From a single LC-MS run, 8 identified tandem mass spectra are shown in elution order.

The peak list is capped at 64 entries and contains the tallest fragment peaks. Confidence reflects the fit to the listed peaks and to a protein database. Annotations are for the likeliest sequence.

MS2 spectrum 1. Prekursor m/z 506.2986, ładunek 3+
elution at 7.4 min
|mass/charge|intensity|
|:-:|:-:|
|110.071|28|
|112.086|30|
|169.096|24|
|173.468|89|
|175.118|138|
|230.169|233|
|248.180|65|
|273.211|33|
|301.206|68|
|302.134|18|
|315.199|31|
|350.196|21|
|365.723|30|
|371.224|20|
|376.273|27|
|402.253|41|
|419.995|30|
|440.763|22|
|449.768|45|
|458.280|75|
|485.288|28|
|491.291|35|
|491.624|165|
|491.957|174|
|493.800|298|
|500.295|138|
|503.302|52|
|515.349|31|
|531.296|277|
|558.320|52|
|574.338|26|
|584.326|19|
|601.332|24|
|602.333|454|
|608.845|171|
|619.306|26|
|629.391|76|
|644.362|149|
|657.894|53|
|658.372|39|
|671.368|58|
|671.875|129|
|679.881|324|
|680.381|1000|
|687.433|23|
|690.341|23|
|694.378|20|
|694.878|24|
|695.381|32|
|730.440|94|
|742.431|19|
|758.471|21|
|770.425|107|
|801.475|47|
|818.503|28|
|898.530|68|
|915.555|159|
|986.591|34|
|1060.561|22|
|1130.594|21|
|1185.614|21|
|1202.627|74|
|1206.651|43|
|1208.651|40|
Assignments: 175.118: y1, 818.503: y5, 915.555: y6, 458.280: y6^2+, 986.591: y7, 493.800: y7^2+, 558.320: y8^2+, 608.845: y9^2+, 301.206: b1, 402.253: b2, 531.296: b3, 602.333: b4, 770.425: b6, 515.349: y2-NH3, 629.391: y3-NH3, 315.199: y3-NH3^2+, 730.440: y4-NH3, 365.723: y4-NH3^2+, 801.475: y5-NH3, 898.530: y6-NH3, 449.768: y6-NH3^2+, 485.288: y7-NH3^2+, 584.326: b4-H2O, 273.211: a1, 503.302: a3, 574.338: a4, 742.431: a6, 500.295: p-H2O^3+, 169.096: internal AP, 302.134: internal TEA, 112.086: R-NH3 immonium, 230.169: cleaved tag
Interpretation: [+229.1629]-ATEAPATNK[+229.1629]R - 0.99

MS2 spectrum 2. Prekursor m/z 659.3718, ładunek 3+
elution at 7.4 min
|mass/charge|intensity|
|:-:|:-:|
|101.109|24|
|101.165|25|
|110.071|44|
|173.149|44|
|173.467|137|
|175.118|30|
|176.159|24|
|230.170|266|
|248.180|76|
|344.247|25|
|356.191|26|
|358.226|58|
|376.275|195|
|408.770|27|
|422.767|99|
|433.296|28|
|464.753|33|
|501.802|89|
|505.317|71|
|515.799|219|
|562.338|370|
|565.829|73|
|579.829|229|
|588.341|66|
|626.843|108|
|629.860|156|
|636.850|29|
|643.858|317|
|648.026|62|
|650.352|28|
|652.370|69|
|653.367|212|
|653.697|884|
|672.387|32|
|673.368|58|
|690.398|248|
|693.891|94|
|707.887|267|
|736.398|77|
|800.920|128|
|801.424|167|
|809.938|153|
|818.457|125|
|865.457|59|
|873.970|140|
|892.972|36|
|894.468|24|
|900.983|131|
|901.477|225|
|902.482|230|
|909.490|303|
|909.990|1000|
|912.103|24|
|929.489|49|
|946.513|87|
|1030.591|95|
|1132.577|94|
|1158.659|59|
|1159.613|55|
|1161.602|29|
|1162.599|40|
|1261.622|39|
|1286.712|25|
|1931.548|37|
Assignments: 376.275: y1, 505.317: y2, 562.338: y3, 690.398: y4, 818.457: y5, 946.513: y6, 1132.577: y8, 1261.622: y9, 809.938: y10^2+, 358.226: b1, 422.767: b3^2+, 1030.591: b5, 515.799: b5^2+, 1158.659: b6, 579.829: b6^2+, 1286.712: b7, 643.858: b7^2+, 707.887: b8^2+, 736.398: b9^2+, 800.920: b10^2+, 672.387: y4-H2O, 673.368: y4-NH3, 801.424: y5-NH3, 929.489: y6-NH3, 464.753: y6-H2O^2+, 653.367: p-H2O^3+, 653.697: p-NH3^3+, 230.170: cleaved tag
Interpretation: [+229.1629]-QK[+229.1629]EGEQQQGEK[+229.1629] - 0.99

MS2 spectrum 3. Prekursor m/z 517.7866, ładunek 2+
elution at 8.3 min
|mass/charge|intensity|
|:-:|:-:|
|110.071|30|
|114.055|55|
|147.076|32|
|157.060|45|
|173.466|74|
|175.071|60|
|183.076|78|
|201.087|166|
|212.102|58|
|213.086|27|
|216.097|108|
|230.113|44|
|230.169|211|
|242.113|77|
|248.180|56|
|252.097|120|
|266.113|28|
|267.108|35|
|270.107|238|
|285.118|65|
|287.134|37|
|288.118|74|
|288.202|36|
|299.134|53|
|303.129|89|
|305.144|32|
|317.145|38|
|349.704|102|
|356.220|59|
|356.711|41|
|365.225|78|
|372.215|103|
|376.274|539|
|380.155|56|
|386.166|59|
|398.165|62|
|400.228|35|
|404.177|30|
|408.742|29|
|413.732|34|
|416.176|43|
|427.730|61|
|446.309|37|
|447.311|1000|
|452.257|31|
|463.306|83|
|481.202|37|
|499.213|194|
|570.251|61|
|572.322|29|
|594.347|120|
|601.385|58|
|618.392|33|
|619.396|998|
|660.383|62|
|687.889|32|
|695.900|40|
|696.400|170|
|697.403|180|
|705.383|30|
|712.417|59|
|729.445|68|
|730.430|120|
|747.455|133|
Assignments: 376.274: y1, 447.311: y2, 619.396: y4, 747.455: y5, 114.055: b1, 201.087: b2, 288.118: b3, 416.176: b4, 601.385: y4-H2O, 729.445: y5-H2O, 730.430: y5-NH3, 365.225: y5-H2O^2+, 408.742: y6-H2O^2+, 452.257: y7-H2O^2+, 183.076: b2-H2O, 270.107: b3-H2O, 398.165: b4-H2O, 499.213: b5-H2O, 570.251: b6-H2O, 147.076: internal SS-CO, 157.060: internal SS-H2O, 175.071: internal SS, 212.102: internal QT-H2O, 216.097: internal SQ, 230.113: internal QT, 285.118: internal SSQ-H2O, 299.134: internal SQT-H2O, 303.129: internal SSQ, 317.145: internal SQT, 404.177: internal SSQT, 230.169: cleaved tag
Interpretation: [+42.0106]-ASSQTAAK[+229.1629] - 0.99

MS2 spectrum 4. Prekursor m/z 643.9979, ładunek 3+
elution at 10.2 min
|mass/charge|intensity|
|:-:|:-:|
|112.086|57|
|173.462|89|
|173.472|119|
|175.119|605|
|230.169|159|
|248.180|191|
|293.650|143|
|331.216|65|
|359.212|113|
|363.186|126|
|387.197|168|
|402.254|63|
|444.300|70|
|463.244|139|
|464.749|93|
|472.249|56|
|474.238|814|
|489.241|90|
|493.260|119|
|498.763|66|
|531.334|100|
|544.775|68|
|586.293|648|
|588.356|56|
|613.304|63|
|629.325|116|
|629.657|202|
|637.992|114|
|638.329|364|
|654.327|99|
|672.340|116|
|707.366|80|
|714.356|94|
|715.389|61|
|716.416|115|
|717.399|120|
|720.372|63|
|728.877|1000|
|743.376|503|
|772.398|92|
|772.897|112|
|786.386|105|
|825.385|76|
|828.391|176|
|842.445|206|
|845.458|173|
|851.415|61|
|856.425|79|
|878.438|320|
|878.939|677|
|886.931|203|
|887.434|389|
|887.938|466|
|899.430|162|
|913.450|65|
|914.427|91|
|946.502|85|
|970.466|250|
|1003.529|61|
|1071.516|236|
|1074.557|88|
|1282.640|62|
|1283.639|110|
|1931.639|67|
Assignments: 175.119: y1, 387.197: y3, 544.775: y10^2+, 728.877: y14^2+, 786.386: y15^2+, 359.212: b1, 474.238: b2, 672.340: b4, 743.376: b5, 842.445: b6, 772.398: b13^2+, 878.438: b15^2+, 613.304: y5-NH3, 828.391: y7-NH3, 899.430: y8-NH3, 970.466: y9-NH3, 1071.516: y10-NH3, 654.327: b4-H2O, 1282.640: b11-H2O, 1283.639: b11-NH3, 331.216: a1, 637.992: p-H2O^3+, 112.086: R-NH3 immonium, 230.169: cleaved tag, 772.897: b13^2+ isotope
Interpretation: [+229.1629]-EDPTAVTAASQSRPDR - 0.90

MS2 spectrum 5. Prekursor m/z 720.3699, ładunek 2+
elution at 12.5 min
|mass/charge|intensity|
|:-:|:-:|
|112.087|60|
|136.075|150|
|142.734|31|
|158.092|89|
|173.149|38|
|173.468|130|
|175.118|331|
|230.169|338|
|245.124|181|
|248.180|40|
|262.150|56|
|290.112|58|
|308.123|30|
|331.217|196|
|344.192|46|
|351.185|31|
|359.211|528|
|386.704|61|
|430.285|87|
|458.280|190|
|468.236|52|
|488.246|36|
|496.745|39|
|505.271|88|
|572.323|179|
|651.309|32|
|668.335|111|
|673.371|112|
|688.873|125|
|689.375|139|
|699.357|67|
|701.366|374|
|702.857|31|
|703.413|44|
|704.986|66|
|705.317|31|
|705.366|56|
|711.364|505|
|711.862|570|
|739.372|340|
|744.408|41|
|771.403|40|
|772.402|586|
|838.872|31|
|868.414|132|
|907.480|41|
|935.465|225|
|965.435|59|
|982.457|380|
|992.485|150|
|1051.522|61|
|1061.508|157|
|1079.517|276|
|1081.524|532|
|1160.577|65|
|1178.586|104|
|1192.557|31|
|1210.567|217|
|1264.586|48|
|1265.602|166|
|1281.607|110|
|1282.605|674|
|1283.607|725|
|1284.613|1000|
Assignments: 175.118: y1, 262.150: y2, 505.271: y5, 668.335: y6, 739.372: y7, 868.414: y8, 982.457: y9, 1081.524: y10, 359.211: b1, 458.280: b2, 572.323: b3, 701.366: b4, 772.402: b5, 935.465: b6, 992.485: b7, 1079.517: b8, 1178.586: b9, 158.092: y1-NH3, 245.124: y2-NH3, 344.192: y3-NH3, 488.246: y5-NH3, 651.309: y6-NH3, 965.435: y9-NH3, 1061.508: b8-H2O, 1160.577: b9-H2O, 331.217: a1, 430.285: a2, 673.371: a4, 744.408: a5, 1051.522: a8, 711.364: p-H2O^2+, 711.862: p-NH3^2+, 290.112: internal YGS-H2O, 308.123: internal YGS, 112.087: R-NH3 immonium, 136.075: Y immonium, 230.169: cleaved tag
Interpretation: [+229.1629]-EVNEAYGSVSR - 0.99

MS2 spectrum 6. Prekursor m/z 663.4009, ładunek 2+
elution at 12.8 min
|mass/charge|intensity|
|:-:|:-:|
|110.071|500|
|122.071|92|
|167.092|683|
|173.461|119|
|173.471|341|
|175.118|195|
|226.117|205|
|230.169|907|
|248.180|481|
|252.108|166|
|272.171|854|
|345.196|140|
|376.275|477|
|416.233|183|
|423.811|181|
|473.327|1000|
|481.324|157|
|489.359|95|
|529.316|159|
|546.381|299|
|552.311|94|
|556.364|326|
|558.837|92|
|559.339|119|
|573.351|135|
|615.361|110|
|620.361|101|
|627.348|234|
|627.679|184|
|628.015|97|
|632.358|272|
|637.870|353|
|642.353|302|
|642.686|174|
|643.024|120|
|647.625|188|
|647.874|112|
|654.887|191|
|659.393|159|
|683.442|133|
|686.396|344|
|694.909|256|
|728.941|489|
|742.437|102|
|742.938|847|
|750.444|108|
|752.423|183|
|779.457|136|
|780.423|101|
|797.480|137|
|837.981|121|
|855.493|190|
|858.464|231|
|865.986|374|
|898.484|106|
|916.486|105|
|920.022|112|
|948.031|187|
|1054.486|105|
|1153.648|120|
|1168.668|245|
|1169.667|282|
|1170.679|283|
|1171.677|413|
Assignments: 376.275: y1, 489.359: y2, 546.381: y3, 683.442: y4, 797.480: y5, 345.196: b1, 416.233: b2, 529.316: b3, 780.423: b5, 752.423: a5, 654.887: p-NH3^2+, 110.071: H immonium, 230.169: cleaved tag
Interpretation: [+229.1629]-DALNHGLK[+229.1629] - 0.90

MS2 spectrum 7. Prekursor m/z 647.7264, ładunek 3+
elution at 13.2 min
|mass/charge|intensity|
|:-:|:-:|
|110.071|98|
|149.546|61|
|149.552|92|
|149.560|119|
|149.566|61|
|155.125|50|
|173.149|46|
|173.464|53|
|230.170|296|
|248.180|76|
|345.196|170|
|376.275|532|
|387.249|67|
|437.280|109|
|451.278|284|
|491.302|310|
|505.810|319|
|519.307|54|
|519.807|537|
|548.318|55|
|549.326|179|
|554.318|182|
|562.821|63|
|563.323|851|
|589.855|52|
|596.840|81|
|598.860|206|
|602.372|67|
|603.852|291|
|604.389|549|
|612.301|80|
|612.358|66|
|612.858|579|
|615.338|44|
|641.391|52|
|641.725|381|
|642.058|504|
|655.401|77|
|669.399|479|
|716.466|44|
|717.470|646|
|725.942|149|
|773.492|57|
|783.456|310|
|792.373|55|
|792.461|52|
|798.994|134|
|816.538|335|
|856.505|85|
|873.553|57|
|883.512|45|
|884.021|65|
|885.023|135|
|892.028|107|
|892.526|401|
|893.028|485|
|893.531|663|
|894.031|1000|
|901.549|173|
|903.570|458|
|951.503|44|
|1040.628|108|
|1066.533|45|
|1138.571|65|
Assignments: 376.275: y1, 491.302: y2, 604.389: y3, 717.470: y4, 816.538: y5, 903.570: y6, 1040.628: y7, 798.994: y10^2+, 345.196: b1, 773.492: b3, 387.249: b3^2+, 901.549: b4, 451.278: b4^2+, 519.807: b5^2+, 563.323: b6^2+, 612.858: b7^2+, 669.399: b8^2+, 725.942: b9^2+, 783.456: b10^2+, 554.318: b6-H2O^2+, 603.852: b7-H2O^2+, 873.553: a4, 641.725: p-H2O^3+, 642.058: p-NH3^3+, 110.071: H immonium, 230.170: cleaved tag
Interpretation: [+229.1629]-DK[+229.1629]AQHSVILDK[+229.1629] - 0.99

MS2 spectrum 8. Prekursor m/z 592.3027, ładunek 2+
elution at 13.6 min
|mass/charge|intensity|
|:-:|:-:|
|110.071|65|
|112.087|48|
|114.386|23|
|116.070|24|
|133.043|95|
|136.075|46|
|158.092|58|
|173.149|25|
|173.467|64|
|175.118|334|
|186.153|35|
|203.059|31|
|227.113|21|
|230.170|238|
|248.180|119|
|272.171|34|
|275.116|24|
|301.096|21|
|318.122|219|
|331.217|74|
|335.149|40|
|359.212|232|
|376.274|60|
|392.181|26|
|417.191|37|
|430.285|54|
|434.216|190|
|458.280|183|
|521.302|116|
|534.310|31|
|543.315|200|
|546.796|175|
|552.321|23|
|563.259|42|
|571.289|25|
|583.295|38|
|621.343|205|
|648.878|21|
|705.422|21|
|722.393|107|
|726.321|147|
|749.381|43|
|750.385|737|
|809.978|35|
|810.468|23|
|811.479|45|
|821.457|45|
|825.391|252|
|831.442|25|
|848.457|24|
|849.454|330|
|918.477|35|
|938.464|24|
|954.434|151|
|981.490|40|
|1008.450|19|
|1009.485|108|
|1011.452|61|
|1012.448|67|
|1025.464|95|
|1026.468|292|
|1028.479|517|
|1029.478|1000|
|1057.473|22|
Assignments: 175.118: y1, 335.149: y2, 434.216: y3, 563.259: y4, 726.321: y5, 825.391: y6, 359.212: b1, 458.280: b2, 621.343: b3, 750.385: b4, 849.454: b5, 1009.485: b6, 158.092: y1-NH3, 318.122: y2-NH3, 417.191: y3-NH3, 831.442: b5-H2O, 331.217: a1, 430.285: a2, 722.393: a4, 821.457: a5, 981.490: a6, 583.295: p-H2O^2+, 392.181: internal VYE, 112.087: R-NH3 immonium, 133.043: C(cam) immonium, 136.075: Y immonium, 230.170: cleaved tag
Interpretation: [+229.1629]-EVYEVC[+57.0215]R - 0.99

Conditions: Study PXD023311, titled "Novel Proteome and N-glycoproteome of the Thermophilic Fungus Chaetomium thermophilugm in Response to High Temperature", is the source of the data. The sample originates from Thermochaetoides thermophila. Enzymatic digestion was performed using trypsin. Mass spectrometer Q Exactive Plus, fragmentation HCD.